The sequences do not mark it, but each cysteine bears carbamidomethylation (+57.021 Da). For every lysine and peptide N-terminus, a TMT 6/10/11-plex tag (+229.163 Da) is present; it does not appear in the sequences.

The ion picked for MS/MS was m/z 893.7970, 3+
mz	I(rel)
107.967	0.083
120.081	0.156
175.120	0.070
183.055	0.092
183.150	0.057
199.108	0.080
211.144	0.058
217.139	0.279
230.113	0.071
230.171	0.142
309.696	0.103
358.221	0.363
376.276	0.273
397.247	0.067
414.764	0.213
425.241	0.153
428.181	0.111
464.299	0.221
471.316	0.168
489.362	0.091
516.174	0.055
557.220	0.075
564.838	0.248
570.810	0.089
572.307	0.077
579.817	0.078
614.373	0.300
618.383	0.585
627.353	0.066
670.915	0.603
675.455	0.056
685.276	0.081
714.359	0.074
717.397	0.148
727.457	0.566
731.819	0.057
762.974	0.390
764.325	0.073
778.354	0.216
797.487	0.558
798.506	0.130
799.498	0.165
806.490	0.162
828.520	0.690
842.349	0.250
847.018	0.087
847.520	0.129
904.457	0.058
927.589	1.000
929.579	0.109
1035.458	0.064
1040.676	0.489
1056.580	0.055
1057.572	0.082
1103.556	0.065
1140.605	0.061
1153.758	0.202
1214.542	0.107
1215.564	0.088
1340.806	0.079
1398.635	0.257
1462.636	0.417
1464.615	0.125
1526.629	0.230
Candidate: QIFPIVIIPTNDEQPEM(ox)FM(ox)R (strong)
Modified residues: oxidation on M17 and oxidation on M19
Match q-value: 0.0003
Measured neutral mass: 2678.369 Da
Residues the ladder does not order: Q1-I2, P4-I5, P9-Q14, P15-M19
Fragment annotation:
120.081	Imm-F
175.120	y1
230.171	cleaved tag
428.181	internal-PTND
471.316	b2
557.220	internal-PTNDE
618.383	b3
685.276	internal-PTNDEQ
778.354	y6-CH4SO
828.520	b5
842.349	y6
927.589	b6
1035.458	y8-CH4SO
1040.676	b7
1153.758	b8
1462.636	y12-CH4SO
1526.629	y12

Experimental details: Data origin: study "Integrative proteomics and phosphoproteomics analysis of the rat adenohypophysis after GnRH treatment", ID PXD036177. organism=Rattus norvegicus. Conditions of this sample: material: adenohypophysis; multiplexed conditions: negative control and GnRH (gonadorelin) treated. The enzyme used for digestion was trypsin. Spectra were recorded on Q Exactive HF using HCD fragmentation.